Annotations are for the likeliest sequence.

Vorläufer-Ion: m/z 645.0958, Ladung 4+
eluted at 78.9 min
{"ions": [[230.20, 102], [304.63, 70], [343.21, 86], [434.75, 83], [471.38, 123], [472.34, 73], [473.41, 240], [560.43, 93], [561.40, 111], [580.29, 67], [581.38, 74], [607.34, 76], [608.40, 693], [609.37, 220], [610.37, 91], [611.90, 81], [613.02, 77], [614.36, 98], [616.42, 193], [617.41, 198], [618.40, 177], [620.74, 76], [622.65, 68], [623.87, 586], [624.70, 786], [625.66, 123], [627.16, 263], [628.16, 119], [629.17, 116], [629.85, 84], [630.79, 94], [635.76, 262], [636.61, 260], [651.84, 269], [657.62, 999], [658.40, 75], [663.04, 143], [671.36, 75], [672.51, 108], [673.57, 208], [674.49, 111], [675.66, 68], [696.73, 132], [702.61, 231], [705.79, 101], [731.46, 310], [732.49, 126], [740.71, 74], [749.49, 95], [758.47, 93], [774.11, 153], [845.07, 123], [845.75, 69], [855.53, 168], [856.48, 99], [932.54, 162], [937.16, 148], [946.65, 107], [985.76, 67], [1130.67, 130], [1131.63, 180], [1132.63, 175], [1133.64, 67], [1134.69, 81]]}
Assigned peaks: 304.63 (b_4++); 434.75 (y_6++); 471.38 (b_3); 473.41 (y_2); 560.43 (y_3); 608.40 (b_4); 609.37 (b_4 isotope); 614.36 (y_9++); 657.62 (y_16+++); 663.04 (y_10++); 673.57 (b_17+++); 702.61 (b_18+++); 731.46 (y_5); 732.49 (y_5 isotope); 774.11 (b_13++); 845.07 (y_13++); 855.53 (b_14++); 937.16 (y_15++); 985.76 (y_16++); 1130.67 (y_8)
Candidate: [+229.1629]-GLAHPPSYSNPPVYHGNSPK[+229.1629]
Estimated confidence: 99%
PTMs: a TMT 6/10/11-plex tag on the N-terminus and a TMT 6/10/11-plex tag on K20
Theoretical neutral mass: 2576.3542 Da
Precursor mass error: -0.0 ppm
Matched intensity: 41%
Bond coverage: 12 of 19
Source protein: USP6 N-terminal-like protein (USP6NL, Q92738)
Neutral mass: 2576.354 Da

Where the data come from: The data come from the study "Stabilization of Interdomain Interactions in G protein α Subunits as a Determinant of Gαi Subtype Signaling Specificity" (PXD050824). Sample: Homo sapiens. Proteins were digested with trypsin. Tandem mass spectra were obtained on Orbitrap Fusion by means of CID fragmentation. Low-resolution MS/MS; allow 0.5 m/z on fragment masses.